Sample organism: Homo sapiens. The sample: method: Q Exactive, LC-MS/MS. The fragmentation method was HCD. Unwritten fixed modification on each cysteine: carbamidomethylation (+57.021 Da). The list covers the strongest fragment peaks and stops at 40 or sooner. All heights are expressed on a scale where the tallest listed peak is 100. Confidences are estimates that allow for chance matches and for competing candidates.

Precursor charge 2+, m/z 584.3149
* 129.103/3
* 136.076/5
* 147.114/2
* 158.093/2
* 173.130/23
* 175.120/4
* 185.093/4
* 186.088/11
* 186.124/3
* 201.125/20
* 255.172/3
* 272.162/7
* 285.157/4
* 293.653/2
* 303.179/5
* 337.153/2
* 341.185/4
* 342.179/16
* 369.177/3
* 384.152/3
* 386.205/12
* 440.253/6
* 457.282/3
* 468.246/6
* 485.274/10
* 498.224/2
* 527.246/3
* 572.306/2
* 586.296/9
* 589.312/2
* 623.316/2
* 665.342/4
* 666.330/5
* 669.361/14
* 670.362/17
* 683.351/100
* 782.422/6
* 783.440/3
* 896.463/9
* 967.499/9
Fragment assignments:
158.09: y(1)-NH3
173.13: a(2)
175.12: y(1)
186.09: int. AN
201.13: b(2)
272.16: b(3)
285.16: int. ANV
293.65: y(5) 2+
303.18: y(2)
342.18: y(6) 2+
369.18: b(4)-NH3
386.21: b(4)
457.28: a(5)
468.25: b(5)-NH3
485.27: b(5)
586.30: y(5)
665.34: y(6)-H2O
666.33: y(6)-NH3
683.35: y(6)
782.42: y(7)
896.46: y(8)
967.50: y(9)
Peptide: SLANVPPGEQR
Conf.: high, 99%
Molecular formula: C49H82N16O17; Bond coverage: 7 of 10; Organism: Homo sapiens; Observed mass: 1166.615 Da